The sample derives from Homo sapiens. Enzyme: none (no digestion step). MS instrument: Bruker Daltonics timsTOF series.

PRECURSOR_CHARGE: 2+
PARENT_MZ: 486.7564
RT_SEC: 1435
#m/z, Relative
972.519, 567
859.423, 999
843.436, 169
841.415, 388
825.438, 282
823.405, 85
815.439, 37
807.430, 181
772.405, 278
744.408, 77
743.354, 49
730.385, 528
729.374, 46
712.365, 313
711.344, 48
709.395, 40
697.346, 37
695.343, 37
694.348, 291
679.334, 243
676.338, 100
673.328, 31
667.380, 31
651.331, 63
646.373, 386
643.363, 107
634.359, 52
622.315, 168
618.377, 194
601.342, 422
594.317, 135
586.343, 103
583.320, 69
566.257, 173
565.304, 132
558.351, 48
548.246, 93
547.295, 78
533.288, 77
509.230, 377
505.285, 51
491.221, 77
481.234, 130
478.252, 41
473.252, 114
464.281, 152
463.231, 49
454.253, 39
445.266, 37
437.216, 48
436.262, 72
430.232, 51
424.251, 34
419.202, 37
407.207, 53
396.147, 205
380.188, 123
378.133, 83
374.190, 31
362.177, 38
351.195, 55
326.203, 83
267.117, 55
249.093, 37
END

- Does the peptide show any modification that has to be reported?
  Negative.

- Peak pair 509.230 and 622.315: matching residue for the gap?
  Measured gap 113.085 versus residue mass 113.084: a match to leucine or isoleucine (L/I).

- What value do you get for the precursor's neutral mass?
  By the relation M = (m/z − 1.00728) × 2, M is 971.498 Da.

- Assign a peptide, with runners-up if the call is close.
  IEEHLGKF, 99%

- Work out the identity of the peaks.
  351.195  y_3
362.177  internal EHL-H2O
378.133  internal EEH-H2O
380.188  internal EHL
396.147  internal EEH
436.262  internal HLGK
437.216  internal EHLG
464.281  y_4
481.234  a_4
491.221  b_4-H2O
509.230  b_4
594.317  a_5
601.342  y_5
622.315  b_5
651.331  a_6
679.334  b_6
712.365  y_6-H2O
730.385  y_6
807.430  b_7
841.415  y_7-H2O
859.423  y_7
972.519  precursor